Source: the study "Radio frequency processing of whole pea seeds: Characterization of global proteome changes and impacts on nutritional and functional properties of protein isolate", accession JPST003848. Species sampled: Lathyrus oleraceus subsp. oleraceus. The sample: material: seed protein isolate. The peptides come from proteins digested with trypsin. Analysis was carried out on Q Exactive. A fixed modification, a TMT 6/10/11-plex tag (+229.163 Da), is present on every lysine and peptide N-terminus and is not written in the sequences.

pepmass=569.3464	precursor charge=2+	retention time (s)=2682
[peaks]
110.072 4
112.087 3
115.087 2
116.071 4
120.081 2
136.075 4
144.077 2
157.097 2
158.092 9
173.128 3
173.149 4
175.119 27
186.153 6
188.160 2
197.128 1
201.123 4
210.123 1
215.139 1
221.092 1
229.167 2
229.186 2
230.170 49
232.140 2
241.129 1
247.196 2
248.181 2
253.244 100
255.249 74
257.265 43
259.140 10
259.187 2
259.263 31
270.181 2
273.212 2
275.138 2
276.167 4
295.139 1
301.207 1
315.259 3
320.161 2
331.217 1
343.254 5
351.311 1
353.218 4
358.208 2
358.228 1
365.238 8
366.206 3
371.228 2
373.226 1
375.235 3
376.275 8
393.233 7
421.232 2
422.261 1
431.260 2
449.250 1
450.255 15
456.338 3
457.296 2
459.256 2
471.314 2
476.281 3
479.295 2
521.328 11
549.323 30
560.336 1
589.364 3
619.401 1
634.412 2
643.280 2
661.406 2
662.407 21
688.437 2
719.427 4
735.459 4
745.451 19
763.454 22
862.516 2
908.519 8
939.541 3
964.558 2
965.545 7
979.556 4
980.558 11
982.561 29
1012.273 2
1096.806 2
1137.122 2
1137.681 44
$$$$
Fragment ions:
112.087,Imm-R-NH3
136.075,Imm-Y
158.092,y1-NH3
175.119,y1
230.170,intact tag
259.140,y2-NH3
270.181,internal GVL
276.167,y2
358.208,y3-NH3
365.238,a1
371.228,internal GVLT
375.235,y3
393.233,b1
422.261,a2
450.255,b2
459.256,y4-NH3
476.281,y4
521.328,a3
549.323,b3
560.336,prec-H2O^2+
589.364,y5
634.412,a4
662.407,b4
688.437,y6
735.459,a5
745.451,y7
763.454,b5
862.516,b6
1137.681,prec
Hits:
1. YGVLTVTR | 99%
Modified residues: only the fixed ones
Elemental formula: C49[13C]4H89N12[15N]O14
Monoisotopic mass: 1136.6756 Da
Precursor mass error: +2.3 ppm
Share of listed intensity explained: 42%
Backbone bonds with an ion: 7 of 7
Precursor neutral mass: 1136.678 Da
Order not shown by the fragments: none